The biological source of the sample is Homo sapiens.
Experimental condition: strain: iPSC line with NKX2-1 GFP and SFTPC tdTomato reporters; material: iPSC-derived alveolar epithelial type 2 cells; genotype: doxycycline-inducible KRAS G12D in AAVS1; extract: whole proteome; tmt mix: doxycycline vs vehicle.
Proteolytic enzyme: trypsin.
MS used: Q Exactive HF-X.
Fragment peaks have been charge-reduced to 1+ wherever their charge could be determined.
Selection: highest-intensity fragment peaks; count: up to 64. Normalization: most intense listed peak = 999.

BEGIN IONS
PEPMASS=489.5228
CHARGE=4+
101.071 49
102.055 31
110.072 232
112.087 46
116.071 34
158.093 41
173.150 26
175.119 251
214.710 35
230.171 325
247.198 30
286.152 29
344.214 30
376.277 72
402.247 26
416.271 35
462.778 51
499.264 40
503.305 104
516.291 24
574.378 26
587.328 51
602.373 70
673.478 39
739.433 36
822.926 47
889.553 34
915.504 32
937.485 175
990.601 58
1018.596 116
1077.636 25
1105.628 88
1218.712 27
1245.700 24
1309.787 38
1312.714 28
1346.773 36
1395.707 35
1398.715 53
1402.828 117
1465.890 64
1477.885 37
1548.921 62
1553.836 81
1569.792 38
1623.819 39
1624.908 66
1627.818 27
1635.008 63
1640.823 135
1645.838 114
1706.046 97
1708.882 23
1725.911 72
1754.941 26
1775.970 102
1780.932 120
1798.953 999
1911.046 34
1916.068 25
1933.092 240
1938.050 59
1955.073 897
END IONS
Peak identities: no assignments
Best hit: no reliable match